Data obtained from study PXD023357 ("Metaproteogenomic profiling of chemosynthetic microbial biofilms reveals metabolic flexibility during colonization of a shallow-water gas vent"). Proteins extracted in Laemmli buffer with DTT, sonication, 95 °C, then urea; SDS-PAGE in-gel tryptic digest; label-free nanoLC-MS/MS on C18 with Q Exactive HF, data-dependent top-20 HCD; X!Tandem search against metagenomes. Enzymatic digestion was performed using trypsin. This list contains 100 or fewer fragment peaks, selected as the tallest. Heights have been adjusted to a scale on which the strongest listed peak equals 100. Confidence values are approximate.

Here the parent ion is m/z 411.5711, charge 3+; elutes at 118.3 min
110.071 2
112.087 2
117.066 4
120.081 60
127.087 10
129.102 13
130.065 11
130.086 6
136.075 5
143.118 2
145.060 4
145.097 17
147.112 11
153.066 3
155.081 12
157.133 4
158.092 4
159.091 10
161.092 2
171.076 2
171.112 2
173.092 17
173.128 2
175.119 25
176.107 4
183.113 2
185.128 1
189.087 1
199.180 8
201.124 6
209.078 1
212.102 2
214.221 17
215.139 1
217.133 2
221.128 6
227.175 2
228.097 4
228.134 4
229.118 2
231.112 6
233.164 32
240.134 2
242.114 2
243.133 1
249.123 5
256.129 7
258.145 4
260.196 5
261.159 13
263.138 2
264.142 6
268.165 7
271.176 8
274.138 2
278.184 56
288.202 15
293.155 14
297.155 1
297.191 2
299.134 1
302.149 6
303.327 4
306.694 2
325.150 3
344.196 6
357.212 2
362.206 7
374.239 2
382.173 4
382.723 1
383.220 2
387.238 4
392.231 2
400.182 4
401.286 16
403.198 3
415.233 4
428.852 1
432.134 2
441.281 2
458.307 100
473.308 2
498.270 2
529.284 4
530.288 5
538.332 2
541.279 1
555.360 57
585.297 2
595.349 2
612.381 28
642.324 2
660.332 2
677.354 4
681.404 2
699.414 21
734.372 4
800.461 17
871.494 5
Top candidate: LFTATSGPGLLR (prob. 99%)
Modifications: none; Formula: C56H93N15O16; Monoisotopic mass: 1231.6925 Da; Bond coverage: 10 of 11
What each peak is: y1 175.12, y2 288.20, y3 401.29, y4 458.31, y5 555.36, y5 2+ 278.18, y6 612.38, y6 2+ 306.69, y7 699.41, y8 800.46, y9 871.49, b2 261.16, b3 362.21, y1-NH3 158.09, y2-NH3 271.18, y4-NH3 441.28, y5-NH3 538.33, y6-NH3 595.35, y7-H2O 681.40, b3-H2O 344.20, b4-H2O 415.23, b7-H2O 660.33, a2 233.16, internal SG-CO 117.07, internal GP-CO 127.09, internal GL-CO 143.12, internal SG 145.06, internal TA-CO 145.10, internal GP 155.08, internal TS-CO 161.09, internal TS-H2O 171.08, internal GL 171.11, internal TA 173.09, internal TS 189.09, internal LL-CO 199.18, internal GPG 212.10, internal FT-CO 221.13, internal LL 227.18, internal FT-H2O 231.11, internal SGP 242.11, internal FT 249.12, internal TAT-H2O 256.13, internal PGL 268.17, internal TAT 274.14, internal SGPG 299.13, imm R-NH3 112.09, imm F 120.08